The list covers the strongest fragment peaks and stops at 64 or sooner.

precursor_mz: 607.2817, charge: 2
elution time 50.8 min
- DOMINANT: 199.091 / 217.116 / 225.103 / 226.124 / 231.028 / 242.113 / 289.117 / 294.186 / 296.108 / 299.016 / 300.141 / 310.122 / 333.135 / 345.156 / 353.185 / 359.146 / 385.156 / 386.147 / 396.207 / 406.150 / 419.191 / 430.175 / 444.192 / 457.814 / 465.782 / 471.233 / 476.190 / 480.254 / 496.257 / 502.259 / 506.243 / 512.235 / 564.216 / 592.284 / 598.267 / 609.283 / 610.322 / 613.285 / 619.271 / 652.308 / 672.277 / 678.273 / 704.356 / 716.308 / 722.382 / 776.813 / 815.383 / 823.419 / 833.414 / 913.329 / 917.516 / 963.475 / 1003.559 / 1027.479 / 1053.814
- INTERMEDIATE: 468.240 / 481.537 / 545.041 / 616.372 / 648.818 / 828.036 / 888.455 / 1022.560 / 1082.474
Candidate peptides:
1) WGM(+15.99)TLEEGFK (confidence 99%)
Modifications: oxidation on M3 | Molecular formula: C55H80N12O17S | Calculated monoisotopic mass: 1212.5485 Da | Share of listed intensity explained: 22% | Measured neutral mass: 1212.549 Da | Termini: one end was not made by the enzyme
Peak assignments: y2 +FK = 294.186, y4 +EG = 480.254, y5 +E = 609.283, y6 +L = 722.382, y7 +T = 823.419, y9 +GM(+15.99) = 1027.479, y6-18 = 704.356, y6-17(2+) = 353.185, b6-18 = 716.308, precursor-18(2+) = 598.267

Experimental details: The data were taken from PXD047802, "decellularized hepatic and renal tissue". organism=Mus musculus. Decellularized scaffolds extracted with 4% CHAPS buffer, urea, on-filter (FASP) trypsin digestion, ZipTip C18 desalting; nanoHPLC 90 min 2–44% acetonitrile gradient on Impact II ESI-QTOF, label-free quantification. Protease used: trypsin. Instrument used: impact II.